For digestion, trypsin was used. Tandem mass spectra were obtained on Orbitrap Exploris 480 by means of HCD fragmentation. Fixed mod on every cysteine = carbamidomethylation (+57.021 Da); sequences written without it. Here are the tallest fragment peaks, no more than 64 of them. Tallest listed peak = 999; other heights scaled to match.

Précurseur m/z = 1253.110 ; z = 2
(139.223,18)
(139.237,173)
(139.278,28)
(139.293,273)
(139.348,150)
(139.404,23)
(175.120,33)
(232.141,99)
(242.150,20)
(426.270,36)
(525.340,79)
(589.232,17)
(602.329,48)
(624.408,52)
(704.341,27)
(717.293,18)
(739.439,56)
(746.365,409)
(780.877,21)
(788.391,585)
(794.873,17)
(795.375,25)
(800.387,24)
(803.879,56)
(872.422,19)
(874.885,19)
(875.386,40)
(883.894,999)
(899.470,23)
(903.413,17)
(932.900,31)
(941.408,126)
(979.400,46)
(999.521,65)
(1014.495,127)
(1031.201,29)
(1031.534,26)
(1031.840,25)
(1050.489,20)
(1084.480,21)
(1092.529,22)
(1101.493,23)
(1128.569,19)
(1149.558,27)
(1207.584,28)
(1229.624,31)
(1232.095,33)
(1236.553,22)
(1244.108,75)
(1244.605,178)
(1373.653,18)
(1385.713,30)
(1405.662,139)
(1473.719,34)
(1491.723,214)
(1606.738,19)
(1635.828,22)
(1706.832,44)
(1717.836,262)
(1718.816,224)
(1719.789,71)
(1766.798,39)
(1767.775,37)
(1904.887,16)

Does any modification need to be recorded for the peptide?
Yes, as follows: deamidation on N7 and deamidation on N9.

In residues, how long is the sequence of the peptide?
Number of residues: 22.

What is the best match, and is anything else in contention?
ALIQVVN(+0.98)CN(+0.98)GERVFDGELQEGR, high

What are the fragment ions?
[(883.894, "y15(2+)"), (788.391, "y7"), (746.365, "y13(2+)"), (1717.836, "b15"), (1491.723, "y13"), (1244.605, "precursor-NH3(2+)"), (1014.495, "b9"), (941.408, "y16(2+)"), (232.141, "y2"), (525.340, "b5"), (1244.108, "precursor-H2O(2+)"), (739.439, "b7"), (803.879, "y14(2+)"), (624.408, "b6"), (602.329, "y5"), (875.386, "y15-NH3(2+)"), (1766.798, "y15"), (426.270, "b4"), (1473.719, "y13-H2O"), (175.120, "y1"), (932.900, "y16-NH3(2+)"), (1149.558, "y10"), (795.375, "y14-NH3(2+)"), (899.470, "b8"), (1050.489, "y9"), (242.150, "int IQ"), (874.885, "y15-H2O(2+)"), (1606.738, "y14"), (903.413, "y8"), (794.873, "y14-H2O(2+)")]

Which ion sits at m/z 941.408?
The ion at m/z 941.408 is y16(2+), corresponding to the last 16 residues (NCNGERVFDGELQEGR), charge 2+.

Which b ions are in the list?
b4, b5, b6, b7, b8, b9 and b15.

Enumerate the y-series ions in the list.
y1, y2, y5, y7, y8, y9, y10, y13, y14, y15 and y16.